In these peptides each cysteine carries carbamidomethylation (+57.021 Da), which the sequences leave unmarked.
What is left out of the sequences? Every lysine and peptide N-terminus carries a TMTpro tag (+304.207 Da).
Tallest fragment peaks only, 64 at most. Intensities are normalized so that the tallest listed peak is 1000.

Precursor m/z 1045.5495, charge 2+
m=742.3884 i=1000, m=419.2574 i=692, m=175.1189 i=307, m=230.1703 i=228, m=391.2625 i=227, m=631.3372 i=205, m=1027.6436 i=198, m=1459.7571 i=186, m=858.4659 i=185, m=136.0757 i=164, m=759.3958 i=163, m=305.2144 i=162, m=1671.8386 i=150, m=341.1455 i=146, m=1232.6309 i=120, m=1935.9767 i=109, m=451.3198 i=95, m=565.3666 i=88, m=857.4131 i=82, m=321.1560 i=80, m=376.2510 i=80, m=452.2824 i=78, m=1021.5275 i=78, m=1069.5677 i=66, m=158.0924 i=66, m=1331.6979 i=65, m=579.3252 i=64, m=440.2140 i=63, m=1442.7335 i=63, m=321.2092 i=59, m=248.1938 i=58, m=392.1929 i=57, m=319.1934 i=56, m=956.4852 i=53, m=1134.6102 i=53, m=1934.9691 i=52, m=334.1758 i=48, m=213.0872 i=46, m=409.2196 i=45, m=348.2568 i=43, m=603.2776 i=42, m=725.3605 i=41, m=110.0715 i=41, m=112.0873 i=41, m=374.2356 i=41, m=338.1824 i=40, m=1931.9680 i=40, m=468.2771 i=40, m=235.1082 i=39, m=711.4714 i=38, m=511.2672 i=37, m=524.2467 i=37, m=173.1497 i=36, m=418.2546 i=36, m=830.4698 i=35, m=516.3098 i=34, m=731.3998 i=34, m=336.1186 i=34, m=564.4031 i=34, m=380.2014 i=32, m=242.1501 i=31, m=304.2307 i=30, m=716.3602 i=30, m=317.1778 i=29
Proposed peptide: NPDQVYLVDYGLAYR
Assignment confidence: very strong
Formula: C90[13C]7H145N21[15N]2O28
Calculated mass: 2089.0805 Da
Error: +1.9 ppm
Explained intensity: 76%
Backbone bonds with an ion: 13 of 14
Source protein: Serine/threonine-protein kinase VRK1 (VRK1, Q99986)
Neutral mass: 2089.084 Da
Residues the ladder does not order: G11-L12
Peaks accounted for:
y(1) 175.12
y(2) 338.18
y(3) 409.22
y(5) 579.33
y(6) 742.39
y(7) 857.41
y(8) 956.49
y(9) 1069.57
y(10) 1232.63
y(11) 1331.70
y(12) 1459.76
y(14) 1671.84
b(1) 419.26
b(2) 516.31
b(3) 631.34
b(4) 759.40
b(5) 858.47
b(6) 1021.53
b(7) 1134.61
y(1)-NH3 158.09
y(2)-NH3 321.16
y(3)-NH3 392.19
y(6)-NH3 725.36
y(12)-NH3 1442.73
a(1) 391.26
a(4) 731.40
a(5) 830.47
int(PD) 213.09
int(AY) 235.11
int(GLA) 242.15
int(YGL) 334.18
int(DYG) 336.12
int(PDQ) 341.15
int(PDQV) 440.21
int(PDQVY) 603.28
int(PDQVYL) 716.36
Imm-R-NH3 112.09
Imm-Y 136.08
whole tag 305.21

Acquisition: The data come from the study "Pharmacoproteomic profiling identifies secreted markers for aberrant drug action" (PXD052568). Species: Homo sapiens. Protein digestion was performed with trypsin.